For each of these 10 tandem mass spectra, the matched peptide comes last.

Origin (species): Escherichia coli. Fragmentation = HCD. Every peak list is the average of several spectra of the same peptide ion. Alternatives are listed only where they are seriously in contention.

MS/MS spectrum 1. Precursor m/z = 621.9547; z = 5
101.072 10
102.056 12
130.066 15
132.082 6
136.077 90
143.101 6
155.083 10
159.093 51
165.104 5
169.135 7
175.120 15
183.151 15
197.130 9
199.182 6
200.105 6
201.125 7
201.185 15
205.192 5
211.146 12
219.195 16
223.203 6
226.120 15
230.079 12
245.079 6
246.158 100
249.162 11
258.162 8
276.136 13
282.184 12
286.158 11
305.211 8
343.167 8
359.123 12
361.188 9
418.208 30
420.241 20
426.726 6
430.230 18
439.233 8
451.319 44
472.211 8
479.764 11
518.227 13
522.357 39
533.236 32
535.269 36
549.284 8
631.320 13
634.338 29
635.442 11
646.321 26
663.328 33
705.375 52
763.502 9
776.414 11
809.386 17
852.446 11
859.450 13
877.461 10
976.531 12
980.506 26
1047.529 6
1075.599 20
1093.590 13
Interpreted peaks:
y(1)	451.319
y(2)	522.357
y(3)	635.442
y(5)	763.502
b(1)	420.241
b(2)	549.284
b(3)	663.328
b(4)	776.414
b(5)	877.461
b(6)	976.531
b(7)	1075.599
b(5)-H2O	859.450
internal AAG	200.105
internal PGA	226.120
internal PLA	282.184
internal PGAYE	518.227
internal PGAYEL	631.320
imm. E	102.056
imm. Y	136.077
imm. W	159.093
cleaved tag	305.211
Peptide matches:
  [iTRAQ8plex]-DENITVVWVPGAYELPLAAGALAK[iTRAQ8plex], fairly high, 90%
Modifications: an iTRAQ 8-plex tag on the N-terminus and an iTRAQ 8-plex tag on K24

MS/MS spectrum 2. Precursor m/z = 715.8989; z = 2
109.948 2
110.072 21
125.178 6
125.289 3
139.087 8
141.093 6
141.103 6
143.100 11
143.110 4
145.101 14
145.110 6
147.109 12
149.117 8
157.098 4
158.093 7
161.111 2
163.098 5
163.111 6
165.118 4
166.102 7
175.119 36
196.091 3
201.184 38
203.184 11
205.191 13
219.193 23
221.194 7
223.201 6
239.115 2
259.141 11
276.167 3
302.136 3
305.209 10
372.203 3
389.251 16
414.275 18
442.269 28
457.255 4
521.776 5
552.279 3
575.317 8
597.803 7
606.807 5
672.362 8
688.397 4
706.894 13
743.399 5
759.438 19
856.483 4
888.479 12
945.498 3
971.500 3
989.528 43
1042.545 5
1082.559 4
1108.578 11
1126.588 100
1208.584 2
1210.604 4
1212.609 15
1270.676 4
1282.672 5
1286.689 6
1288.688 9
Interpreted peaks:
y(1)	175.119
y(2)	276.167
y(3)	389.251
y(5)	575.317
y(6)	688.397
y(7)	759.438
y(8)	888.479
y(9)	989.528
b(1)	442.269
b(3)	672.362
b(4)	743.399
b(5)	856.483
b(6)^2	457.255
b(7)	1042.545
b(7)^2	521.776
y(1)-NH3	158.093
y(2)-NH3	259.141
a(1)	414.275
p-H2O^2	706.894
internal TEA	302.136
imm. H	110.072
cleaved tag	305.209
Peptide matches:
  [iTRAQ8plex]-HTEALGELTR, high, 99%
Modifications: an iTRAQ 8-plex tag on the N-terminus

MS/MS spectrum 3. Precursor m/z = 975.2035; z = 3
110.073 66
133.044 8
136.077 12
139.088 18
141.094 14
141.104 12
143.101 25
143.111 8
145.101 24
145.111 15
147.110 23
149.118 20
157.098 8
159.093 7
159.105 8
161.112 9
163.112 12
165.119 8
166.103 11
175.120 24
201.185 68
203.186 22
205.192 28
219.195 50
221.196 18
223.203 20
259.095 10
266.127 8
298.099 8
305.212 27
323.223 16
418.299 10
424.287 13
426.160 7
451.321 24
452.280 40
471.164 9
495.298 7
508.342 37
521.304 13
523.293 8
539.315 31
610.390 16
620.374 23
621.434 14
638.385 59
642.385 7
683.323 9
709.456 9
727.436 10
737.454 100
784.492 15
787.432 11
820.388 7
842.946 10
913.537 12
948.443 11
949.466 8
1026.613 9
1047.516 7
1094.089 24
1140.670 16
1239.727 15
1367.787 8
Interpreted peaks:
y(1)	451.321
y(2)	508.342
y(3)	621.434
y(4)	784.492
y(5)	913.537
y(6)	1026.613
y(7)	1140.670
y(8)	1239.727
y(8)^2	620.374
y(9)	1367.787
y(17)^2	1094.089
b(1)	452.280
b(2)	539.315
b(3)	638.385
b(4)	737.454
b(13)^2	842.946
b(2)-H2O	521.304
a(1)	424.287
a(3)	610.390
a(4)	709.456
internal HQ	266.127
internal C[Carbamidomethyl]H	298.099
internal C[Carbamidomethyl]HQ	426.160
internal PPGTGI	523.293
imm. H	110.073
imm. C(cam)	133.044
imm. Y	136.077
cleaved tag	305.212
Peptide matches:
  [iTRAQ8plex]-FSVVPPGTGIC[Carbamidomethyl]HQVNLEYLGK[iTRAQ8plex], high, 99%
Modifications: an iTRAQ 8-plex tag on the N-terminus, carbamidomethylation on C11 and an iTRAQ 8-plex tag on K21

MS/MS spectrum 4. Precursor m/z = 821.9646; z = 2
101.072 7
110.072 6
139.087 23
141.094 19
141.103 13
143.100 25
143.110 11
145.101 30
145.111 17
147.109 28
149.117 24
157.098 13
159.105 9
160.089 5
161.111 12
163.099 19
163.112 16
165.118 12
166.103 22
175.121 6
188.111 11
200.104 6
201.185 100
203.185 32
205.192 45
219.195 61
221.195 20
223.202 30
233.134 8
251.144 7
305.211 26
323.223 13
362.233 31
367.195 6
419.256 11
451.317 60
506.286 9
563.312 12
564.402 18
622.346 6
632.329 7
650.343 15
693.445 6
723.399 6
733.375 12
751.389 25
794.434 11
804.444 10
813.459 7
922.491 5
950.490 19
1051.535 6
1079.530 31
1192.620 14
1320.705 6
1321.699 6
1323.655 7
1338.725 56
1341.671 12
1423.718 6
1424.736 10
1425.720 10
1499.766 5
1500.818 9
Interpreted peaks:
y(1)	451.317
y(2)	564.402
y(3)	693.445
b(1)	362.233
b(2)	419.256
b(3)	506.286
b(4)	563.312
b(5)	650.343
b(6)	751.389
b(8)	950.490
b(9)	1079.530
b(10)	1192.620
b(5)-H2O	632.329
b(6)-H2O	733.375
a(5)	622.346
a(6)	723.399
a(8)	922.491
a(9)	1051.535
p-NH3^2	813.459
imm. Q	101.072
cleaved tag	305.211
Peptide matches:
  [iTRAQ8plex]-GGSGSTAQEIK[iTRAQ8plex], high, 99%
Modifications: an iTRAQ 8-plex tag on the N-terminus and an iTRAQ 8-plex tag on K11

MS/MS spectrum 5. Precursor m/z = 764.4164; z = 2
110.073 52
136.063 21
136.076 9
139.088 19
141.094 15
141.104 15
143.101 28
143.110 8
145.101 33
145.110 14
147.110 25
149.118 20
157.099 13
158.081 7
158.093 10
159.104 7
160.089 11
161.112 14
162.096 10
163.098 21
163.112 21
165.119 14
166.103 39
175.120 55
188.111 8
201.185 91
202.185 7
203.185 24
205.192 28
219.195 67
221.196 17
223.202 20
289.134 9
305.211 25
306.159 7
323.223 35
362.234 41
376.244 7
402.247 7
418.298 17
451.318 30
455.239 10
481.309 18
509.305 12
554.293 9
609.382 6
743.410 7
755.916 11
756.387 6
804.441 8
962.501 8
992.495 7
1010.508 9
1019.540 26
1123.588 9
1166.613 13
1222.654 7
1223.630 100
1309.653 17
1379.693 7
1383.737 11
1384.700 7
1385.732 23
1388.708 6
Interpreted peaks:
y(1)	175.120
y(2)	306.159
y(7)	804.441
y(9)	962.501
y(10)	1019.540
y(11)	1166.613
b(1)	362.234
b(2)	509.305
b(8)	1010.508
b(9)	1123.588
b(10)	1222.654
y(1)-NH3	158.093
y(2)-NH3	289.134
b(8)-H2O	992.495
a(2)	481.309
p-NH3^2	755.916
cleaved tag	305.211
Peptide matches:
  [iTRAQ8plex]-GFGGTNATLVMR, high, 99%
Modifications: an iTRAQ 8-plex tag on the N-terminus

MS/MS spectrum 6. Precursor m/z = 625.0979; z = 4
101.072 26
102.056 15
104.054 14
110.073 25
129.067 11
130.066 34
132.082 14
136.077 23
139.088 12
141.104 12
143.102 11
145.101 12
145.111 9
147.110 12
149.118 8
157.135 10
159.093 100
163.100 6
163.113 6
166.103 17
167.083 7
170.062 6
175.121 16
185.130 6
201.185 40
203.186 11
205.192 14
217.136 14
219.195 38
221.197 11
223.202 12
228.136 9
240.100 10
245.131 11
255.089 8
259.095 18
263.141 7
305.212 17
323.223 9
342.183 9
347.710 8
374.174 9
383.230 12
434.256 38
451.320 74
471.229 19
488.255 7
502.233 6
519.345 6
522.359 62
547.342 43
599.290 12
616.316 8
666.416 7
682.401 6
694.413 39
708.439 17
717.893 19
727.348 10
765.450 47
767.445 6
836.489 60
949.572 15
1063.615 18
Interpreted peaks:
y(1)	451.320
y(2)	522.359
y(3)	708.439
y(9)^2	717.893
b(1)	434.256
b(2)	547.342
b(3)	694.413
b(4)	765.450
b(5)	836.489
b(6)	949.572
b(7)	1063.615
a(2)	519.345
a(3)	666.416
internal AL-CO	157.135
internal AL	185.130
internal PF-CO	217.136
internal LN	228.136
internal PF	245.131
internal PPF	342.183
internal PFE	374.174
internal PPFE	471.229
internal PFEQ	502.233
internal PPFEQ	599.290
internal PPFEQQ	727.348
imm. Q	101.072
imm. E	102.056
imm. W	159.093
cleaved tag	305.212
Peptide matches:
  [iTRAQ8plex]-ELFAALNPPFEQQWAK[iTRAQ8plex], high, 99%
Modifications: an iTRAQ 8-plex tag on the N-terminus and an iTRAQ 8-plex tag on K16

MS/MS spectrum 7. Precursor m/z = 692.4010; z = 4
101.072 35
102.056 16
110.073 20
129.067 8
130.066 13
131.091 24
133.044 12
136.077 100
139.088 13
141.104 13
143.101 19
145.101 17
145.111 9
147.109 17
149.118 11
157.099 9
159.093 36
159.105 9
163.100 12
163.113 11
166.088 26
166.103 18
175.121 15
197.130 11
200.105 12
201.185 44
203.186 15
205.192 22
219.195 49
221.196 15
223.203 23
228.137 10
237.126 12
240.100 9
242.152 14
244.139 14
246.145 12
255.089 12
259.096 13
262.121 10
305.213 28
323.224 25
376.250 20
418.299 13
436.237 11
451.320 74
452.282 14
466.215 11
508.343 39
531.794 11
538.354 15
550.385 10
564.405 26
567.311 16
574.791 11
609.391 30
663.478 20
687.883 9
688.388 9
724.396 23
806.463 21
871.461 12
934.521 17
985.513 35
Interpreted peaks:
y(1)	451.320
y(2)	508.343
y(3)	609.391
b(1)	376.250
b(5)	806.463
b(6)	934.521
imm. Q	101.072
imm. E	102.056
cleaved tag	305.213
Peptide matches:
  [iTRAQ8plex]-ATSELQQAQIVVQLGSSLTGK[iTRAQ8plex], fairly high, 90%
Modifications: an iTRAQ 8-plex tag on the N-terminus and an iTRAQ 8-plex tag on K21

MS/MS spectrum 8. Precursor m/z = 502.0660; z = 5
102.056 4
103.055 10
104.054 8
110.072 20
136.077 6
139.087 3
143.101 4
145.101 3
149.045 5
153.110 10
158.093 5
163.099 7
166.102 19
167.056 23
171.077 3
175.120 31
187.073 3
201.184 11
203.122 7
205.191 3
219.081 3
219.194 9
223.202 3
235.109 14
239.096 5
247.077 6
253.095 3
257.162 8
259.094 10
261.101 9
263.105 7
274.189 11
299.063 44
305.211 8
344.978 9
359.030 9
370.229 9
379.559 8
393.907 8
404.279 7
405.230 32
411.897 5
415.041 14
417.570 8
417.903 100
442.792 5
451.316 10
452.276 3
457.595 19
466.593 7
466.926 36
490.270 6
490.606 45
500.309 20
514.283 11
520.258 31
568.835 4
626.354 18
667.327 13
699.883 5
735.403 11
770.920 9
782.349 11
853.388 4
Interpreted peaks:
y(1)	175.120
y(2)	274.189
y(3)	405.230
y(3)^2	203.122
y(4)	520.258
y(5)	667.327
y(6)	782.349
y(7)	853.388
b(1)	452.276
b(2)^2	442.792
b(3)^2	500.309
b(4)^2	568.835
b(4)^3	379.559
b(5)^2	626.354
b(5)^3	417.903
b(6)^2	699.883
b(6)^3	466.926
b(7)^2	735.403
b(7)^3	490.606
b(8)^2	770.920
b(8)^3	514.283
y(1)-NH3	158.093
y(2)-NH3	257.162
internal AD	187.073
internal DM-CO	219.081
internal DF-CO	235.109
internal DM	247.077
internal DH	253.095
internal DF	263.105
imm. M	104.054
imm. H	110.072
cleaved tag	305.211
Peptide matches:
  [iTRAQ8plex]-FK[iTRAQ8plex]DHDFAAIADFDMVR, high, 99%
Modifications: an iTRAQ 8-plex tag on the N-terminus and an iTRAQ 8-plex tag on K2

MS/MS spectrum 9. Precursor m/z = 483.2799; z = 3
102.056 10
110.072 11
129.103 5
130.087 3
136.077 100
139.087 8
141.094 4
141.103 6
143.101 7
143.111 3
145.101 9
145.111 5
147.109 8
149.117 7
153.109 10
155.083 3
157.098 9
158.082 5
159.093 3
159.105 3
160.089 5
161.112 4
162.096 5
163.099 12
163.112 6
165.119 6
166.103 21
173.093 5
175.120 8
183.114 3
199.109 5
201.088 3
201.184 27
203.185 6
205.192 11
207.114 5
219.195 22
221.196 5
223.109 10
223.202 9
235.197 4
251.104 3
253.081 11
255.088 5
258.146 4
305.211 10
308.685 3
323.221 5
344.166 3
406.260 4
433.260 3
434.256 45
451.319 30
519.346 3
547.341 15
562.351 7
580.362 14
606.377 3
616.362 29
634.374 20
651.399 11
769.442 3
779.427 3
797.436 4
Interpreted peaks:
y(1)	451.319
y(2)	580.362
y(3)	651.399
b(1)	434.256
b(2)	547.341
b(3)	634.374
b(4)	797.436
y(2)-H2O	562.351
b(3)-H2O	616.362
b(4)-H2O	779.427
a(1)	406.260
a(2)	519.346
a(3)	606.377
a(4)	769.442
internal AE-CO	173.093
internal AE	201.088
internal SY-CO	223.109
internal SY	251.104
imm. E	102.056
imm. Y	136.077
cleaved tag	305.211
Peptide matches:
  [iTRAQ8plex]-EISYAEK[iTRAQ8plex], high, 99%
Modifications: an iTRAQ 8-plex tag on the N-terminus and an iTRAQ 8-plex tag on K7

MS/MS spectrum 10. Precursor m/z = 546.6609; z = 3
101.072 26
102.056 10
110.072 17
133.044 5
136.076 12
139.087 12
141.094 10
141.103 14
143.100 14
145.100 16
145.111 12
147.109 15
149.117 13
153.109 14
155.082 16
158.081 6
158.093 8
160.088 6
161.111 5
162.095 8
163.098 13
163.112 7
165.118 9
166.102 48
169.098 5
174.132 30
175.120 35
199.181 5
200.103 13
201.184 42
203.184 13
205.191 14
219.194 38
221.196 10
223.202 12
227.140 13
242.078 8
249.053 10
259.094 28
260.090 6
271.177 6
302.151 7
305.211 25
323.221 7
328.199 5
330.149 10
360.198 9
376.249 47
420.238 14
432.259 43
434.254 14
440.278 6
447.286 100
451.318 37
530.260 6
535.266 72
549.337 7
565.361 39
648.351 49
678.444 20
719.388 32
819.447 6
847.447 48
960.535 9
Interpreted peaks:
y(1)	451.318
y(2)	565.361
y(3)	678.444
b(1)	420.238
b(2)	535.266
b(3)	648.351
b(4)	719.388
b(5)	847.447
b(6)	960.535
a(5)	819.447
imm. Q	101.072
cleaved tag	305.211
Peptide matches:
  [iTRAQ8plex]-DDIAQLLNK[iTRAQ8plex], high, 99%
Modifications: an iTRAQ 8-plex tag on the N-terminus and an iTRAQ 8-plex tag on K9